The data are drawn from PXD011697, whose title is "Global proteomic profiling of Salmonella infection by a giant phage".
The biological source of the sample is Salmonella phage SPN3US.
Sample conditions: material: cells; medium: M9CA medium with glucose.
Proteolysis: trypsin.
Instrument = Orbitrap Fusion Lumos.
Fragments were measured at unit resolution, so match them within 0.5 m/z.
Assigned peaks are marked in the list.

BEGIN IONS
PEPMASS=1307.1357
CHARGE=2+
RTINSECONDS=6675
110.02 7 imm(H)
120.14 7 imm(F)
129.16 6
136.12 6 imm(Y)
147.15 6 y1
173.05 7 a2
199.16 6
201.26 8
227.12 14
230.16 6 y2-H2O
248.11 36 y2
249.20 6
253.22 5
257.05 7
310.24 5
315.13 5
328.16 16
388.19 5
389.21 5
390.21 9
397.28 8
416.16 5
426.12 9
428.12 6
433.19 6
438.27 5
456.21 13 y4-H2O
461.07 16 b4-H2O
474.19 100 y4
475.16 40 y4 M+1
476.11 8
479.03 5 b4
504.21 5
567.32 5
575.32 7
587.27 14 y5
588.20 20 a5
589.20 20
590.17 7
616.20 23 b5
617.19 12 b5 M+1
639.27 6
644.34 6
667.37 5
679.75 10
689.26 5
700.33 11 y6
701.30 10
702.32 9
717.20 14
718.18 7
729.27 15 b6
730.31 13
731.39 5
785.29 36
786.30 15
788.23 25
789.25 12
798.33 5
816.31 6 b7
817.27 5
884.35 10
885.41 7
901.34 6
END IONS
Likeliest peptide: SLYDHLSEEETALFYDLLPETK (0.90)
PTMs: none
Chemical formula: C119H177N25O41
Bond coverage: 9 of 21
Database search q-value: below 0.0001
Protein: Uncharacterized protein (SPN3US_0194, G5DET7)
Residues: 10-31
Observed mass: 2612.257 Da